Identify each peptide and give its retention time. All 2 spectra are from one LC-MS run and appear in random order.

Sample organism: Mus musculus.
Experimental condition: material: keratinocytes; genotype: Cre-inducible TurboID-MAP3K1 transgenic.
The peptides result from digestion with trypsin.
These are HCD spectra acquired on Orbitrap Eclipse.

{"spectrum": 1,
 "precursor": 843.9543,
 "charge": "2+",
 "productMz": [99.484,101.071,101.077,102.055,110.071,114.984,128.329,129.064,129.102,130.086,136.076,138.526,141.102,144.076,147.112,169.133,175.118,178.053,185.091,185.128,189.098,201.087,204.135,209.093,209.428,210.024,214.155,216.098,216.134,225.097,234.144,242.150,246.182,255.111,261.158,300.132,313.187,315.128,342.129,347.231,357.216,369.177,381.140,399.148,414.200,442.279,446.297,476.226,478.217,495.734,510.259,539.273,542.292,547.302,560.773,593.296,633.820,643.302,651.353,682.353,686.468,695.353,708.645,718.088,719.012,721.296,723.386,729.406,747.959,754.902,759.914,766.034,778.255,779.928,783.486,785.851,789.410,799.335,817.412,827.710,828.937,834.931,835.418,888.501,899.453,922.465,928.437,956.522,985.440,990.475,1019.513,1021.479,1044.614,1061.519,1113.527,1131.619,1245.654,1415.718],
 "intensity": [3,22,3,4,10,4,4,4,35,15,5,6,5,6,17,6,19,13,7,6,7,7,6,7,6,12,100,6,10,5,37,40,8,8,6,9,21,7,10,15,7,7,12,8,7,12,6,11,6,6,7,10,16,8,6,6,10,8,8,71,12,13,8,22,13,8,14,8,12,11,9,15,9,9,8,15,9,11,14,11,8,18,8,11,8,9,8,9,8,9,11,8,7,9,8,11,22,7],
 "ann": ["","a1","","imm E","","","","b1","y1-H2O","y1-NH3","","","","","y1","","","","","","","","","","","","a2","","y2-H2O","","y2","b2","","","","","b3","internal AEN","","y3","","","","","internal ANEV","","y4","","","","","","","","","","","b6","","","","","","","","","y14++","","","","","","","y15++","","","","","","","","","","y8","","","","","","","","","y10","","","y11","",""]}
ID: (+57.02)-ALAENSGVKANEVISK
Confidence in the match: probable
Retention time: 26.2 min

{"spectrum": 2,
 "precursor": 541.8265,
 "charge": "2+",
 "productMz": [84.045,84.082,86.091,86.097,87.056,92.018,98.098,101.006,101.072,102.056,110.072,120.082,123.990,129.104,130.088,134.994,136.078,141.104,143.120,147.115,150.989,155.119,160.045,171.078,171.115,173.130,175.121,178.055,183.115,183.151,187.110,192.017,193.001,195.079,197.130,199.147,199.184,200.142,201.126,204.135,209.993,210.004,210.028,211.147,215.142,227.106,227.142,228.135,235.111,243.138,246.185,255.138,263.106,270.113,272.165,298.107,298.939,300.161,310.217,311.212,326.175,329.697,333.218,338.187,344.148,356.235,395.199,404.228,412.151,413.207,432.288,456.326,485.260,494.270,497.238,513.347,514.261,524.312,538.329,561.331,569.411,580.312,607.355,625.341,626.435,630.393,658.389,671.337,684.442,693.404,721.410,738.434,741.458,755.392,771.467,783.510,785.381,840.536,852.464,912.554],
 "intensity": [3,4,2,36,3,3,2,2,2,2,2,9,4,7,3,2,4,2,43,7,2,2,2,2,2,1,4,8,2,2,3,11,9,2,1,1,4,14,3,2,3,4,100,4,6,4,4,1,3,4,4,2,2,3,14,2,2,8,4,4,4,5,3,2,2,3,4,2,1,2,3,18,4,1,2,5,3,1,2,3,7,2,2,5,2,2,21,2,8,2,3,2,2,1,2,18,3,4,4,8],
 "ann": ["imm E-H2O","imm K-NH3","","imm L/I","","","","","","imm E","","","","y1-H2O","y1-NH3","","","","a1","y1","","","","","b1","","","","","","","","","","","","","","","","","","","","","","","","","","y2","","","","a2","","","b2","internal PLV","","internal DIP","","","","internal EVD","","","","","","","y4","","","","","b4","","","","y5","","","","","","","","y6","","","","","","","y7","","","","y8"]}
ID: (+57.02)-LEVDIPLVK
Confidence in the match: probable
Retention time: 46.9 min